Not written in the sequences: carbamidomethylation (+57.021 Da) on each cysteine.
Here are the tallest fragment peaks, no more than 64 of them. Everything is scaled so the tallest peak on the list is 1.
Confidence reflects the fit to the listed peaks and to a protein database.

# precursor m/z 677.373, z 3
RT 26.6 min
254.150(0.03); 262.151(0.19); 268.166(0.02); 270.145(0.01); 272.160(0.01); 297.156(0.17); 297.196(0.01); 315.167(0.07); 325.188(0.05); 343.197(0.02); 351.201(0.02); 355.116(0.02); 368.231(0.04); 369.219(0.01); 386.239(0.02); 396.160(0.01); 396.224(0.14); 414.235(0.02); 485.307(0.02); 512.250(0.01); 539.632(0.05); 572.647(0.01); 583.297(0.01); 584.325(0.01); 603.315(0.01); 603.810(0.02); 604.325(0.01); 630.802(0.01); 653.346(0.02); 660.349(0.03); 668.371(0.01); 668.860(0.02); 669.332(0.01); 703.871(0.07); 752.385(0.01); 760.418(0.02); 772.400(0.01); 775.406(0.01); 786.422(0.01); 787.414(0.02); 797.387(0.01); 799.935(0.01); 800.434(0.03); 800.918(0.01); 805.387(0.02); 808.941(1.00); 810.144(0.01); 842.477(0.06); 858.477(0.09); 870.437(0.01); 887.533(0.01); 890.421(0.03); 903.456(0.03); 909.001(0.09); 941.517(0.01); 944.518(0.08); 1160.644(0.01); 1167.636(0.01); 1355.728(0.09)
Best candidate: AAATVPITVFRPSSVVGDSR (confidence 99%)
Mods: none | Calculated mass: 2029.0956 Da | Explained intensity: 73% | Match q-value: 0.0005 | Measured neutral mass: 2029.097 Da | Order not fixed by the main ion series: F10-R11, P12-D18, S19-R20
Assigned peaks: 254.150 -> int. ATV-H2O, 262.151 -> y2+, 272.160 -> int. ATV, 297.156 -> b4-H2O+, 315.167 -> b4+, 343.197 -> int. AATV, 386.239 -> a5+, 396.224 -> b5-H2O+, 414.235 -> b5+, 603.810 -> y11++, 653.346 -> y12++, 703.871 -> y13++, 760.418 -> y14++, 799.935 -> y15-H2O++, 800.434 -> y15-NH3++, 808.941 -> y15++, 858.477 -> y16++, 903.456 -> y9+, 909.001 -> y17++, 944.518 -> y18++

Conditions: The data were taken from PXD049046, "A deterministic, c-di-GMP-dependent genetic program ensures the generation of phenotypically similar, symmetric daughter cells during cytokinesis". Derived from Myxococcus xanthus. Enzymatic digestion was performed using trypsin. Recorded with HCD fragmentation (instrument: Orbitrap Exploris 480).